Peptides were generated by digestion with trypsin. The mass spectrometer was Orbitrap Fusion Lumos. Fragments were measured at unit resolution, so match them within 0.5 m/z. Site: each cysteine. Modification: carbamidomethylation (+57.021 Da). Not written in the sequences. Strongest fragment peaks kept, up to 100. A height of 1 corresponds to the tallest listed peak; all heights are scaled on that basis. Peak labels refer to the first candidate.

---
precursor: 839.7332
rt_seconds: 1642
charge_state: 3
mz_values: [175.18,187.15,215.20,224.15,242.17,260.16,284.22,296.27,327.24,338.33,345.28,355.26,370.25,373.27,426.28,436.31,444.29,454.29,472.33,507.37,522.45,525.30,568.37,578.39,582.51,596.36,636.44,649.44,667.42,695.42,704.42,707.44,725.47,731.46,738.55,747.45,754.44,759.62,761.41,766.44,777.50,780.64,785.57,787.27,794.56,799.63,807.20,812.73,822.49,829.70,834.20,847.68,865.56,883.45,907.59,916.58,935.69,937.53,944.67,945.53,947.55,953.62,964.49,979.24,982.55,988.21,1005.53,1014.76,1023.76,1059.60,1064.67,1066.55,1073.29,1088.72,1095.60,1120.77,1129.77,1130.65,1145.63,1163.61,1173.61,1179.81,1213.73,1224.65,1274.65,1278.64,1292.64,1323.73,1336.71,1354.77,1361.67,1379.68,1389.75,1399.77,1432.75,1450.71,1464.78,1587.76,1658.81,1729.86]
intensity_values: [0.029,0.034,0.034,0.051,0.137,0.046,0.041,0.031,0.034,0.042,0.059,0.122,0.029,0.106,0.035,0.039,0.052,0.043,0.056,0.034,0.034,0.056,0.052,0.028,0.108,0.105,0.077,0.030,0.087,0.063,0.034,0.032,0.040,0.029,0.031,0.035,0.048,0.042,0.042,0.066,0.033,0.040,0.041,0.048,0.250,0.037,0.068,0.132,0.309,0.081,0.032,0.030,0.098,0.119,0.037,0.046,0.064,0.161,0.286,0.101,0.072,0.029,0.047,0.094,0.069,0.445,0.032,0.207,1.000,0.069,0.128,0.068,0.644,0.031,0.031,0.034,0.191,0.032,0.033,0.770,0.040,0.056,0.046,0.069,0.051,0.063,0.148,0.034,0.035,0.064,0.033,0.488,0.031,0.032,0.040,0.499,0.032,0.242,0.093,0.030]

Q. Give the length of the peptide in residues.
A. It contains 25 residues.

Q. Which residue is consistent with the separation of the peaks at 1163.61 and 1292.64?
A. Delta = 129.03; match: glutamate (E) (residue mass 129.04).

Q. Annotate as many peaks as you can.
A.
175.18 → y1 +R
338.33 → y2 +Y
522.45 → y4 +AI
636.44 → y5 +N
822.49 → y7 +GE
937.53 → y8 +D
1066.55 → y9 +E
1163.61 → y10 +P
582.51 → y10^2+
1292.64 → y11 +E
1379.68 → y12 +S
1450.71 → y13 +A
1587.76 → y14 +H
794.56 → y14^2+
1658.81 → y15 +A
829.70 → y15^2+
1729.86 → y16 +A
865.56 → y16^2+
944.67 → y18^2+ +GT
988.21 → y19^2+ +S
1023.76 → y20^2+ +A
1073.29 → y21^2+ +V
1129.77 → y22^2+ +L
260.16 → b3 +AST
373.27 → b4 +L
472.33 → b5 +V
1354.77 → b15
747.45 → y6-H2O
1145.63 → y10-H2O
1274.65 → y11-H2O
1361.67 → y12-H2O
979.24 → y19-H2O^2+
1014.76 → y20-H2O^2+
242.17 → b3-H2O
355.26 → b4-H2O
454.29 → b5-H2O
1336.71 → b15-H2O
345.28 → a4
444.29 → a5

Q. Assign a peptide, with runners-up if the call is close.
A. ASTLVASGTAAHASEPEDGENAIYR
Assignment confidence: very high, 99%
Other contenders: none

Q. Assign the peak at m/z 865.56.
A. The peak at m/z 865.56 belongs to y16^2+, i.e. the last 16 residues (AAHASEPEDGENAIYR), charge 2+.

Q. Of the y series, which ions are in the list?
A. y1, y2, y4, y5, y7, y8, y9, y10, y11, y12, y13, y14, y15, y16, y18, y19, y20, y21 and y22.

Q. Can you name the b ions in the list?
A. b3, b4, b5 and b15.